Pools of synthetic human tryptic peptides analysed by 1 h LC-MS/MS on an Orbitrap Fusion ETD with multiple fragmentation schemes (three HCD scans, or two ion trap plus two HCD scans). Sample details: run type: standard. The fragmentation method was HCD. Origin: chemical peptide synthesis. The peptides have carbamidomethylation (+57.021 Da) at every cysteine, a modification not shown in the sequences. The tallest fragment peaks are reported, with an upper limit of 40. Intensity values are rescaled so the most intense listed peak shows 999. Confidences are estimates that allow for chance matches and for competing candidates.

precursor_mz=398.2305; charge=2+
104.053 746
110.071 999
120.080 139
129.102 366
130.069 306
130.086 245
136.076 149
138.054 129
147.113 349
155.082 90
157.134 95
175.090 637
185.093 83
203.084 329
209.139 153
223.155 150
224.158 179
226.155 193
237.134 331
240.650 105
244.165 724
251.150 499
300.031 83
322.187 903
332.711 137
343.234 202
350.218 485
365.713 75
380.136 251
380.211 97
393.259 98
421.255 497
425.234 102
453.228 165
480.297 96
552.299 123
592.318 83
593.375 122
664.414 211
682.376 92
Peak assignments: 110.071 -> imm(H), 322.187 -> internal ALH, 104.053 -> imm(M), 244.165 -> y2, 175.090 -> a2, 251.150 -> internal LH, 421.255 -> internal ALHV, 350.218 -> internal LHV, 129.102 -> y1-H2O, 147.113 -> y1, 237.134 -> internal HV, 203.084 -> b2, 130.086 -> y1-NH3, 664.414 -> y6, 343.234 -> y3, 226.155 -> y2-H2O, 453.228 -> b4, 209.139 -> internal HV-CO, 223.155 -> internal LH-CO, 332.711 -> y6²⁺, 552.299 -> b5, 593.375 -> y5, 240.650 -> y4²⁺, 425.234 -> a4, 480.297 -> y4
Proposed peptides:
- MALHVPK, 0.99
Modifications: none
Calculated monoisotopic mass: 794.4473 Da
Matched intensity: 82%
Bond coverage: 6 of 6
Residues whose order the peaks leave open: none